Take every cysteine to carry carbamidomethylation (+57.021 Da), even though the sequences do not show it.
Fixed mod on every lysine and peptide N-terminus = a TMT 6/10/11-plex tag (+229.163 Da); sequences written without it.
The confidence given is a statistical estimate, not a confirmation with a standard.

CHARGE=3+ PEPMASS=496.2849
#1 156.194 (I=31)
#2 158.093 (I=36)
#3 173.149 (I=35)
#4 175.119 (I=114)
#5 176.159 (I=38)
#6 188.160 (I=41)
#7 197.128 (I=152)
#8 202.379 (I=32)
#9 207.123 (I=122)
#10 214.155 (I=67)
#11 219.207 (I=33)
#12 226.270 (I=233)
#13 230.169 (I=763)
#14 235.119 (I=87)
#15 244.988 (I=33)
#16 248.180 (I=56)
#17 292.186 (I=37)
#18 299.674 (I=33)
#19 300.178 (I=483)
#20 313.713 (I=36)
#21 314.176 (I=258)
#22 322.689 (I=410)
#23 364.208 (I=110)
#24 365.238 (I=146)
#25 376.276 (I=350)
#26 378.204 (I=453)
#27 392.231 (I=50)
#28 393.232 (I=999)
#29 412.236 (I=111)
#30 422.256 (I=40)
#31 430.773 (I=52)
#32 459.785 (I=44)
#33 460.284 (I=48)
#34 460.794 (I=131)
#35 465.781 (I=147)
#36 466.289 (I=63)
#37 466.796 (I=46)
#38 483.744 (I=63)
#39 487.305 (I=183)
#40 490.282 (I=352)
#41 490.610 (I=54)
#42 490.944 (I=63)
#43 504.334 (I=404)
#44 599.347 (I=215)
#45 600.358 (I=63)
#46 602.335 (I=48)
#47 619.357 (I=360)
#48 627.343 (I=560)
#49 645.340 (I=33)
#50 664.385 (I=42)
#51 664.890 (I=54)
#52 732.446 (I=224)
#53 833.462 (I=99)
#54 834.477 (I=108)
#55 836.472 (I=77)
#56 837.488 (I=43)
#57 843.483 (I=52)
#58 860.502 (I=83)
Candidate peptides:
  YPHQLDQK (0.99)
Modifications: only the fixed ones
Bonds covered: 7 of 7
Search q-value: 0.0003
Protein match: Tubulin-specific chaperone E (TBCE, Q15813)
Protein's organism: Homo sapiens
Annotation:
207.123 PH-CO internal
230.169 tag ion
235.119 PH internal
314.176 b3(2+)
365.238 a1
376.276 y1
378.204 b4(2+)
393.232 b1
483.744 b6-NH3(2+)
487.305 y2-NH3
490.282 b2
490.610 precursor-NH3(3+)
490.944 precursor-NH3(3+) 13C
504.334 y2
599.347 a3
602.335 y3-NH3
619.357 y3
627.343 b3
732.446 y4
843.483 y5-NH3
860.502 y5

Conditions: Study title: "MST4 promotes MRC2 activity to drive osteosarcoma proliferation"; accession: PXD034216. Sample: Homo sapiens. Proteins were cut into peptides with trypsin. Instrument and fragmentation method: Orbitrap Fusion, HCD.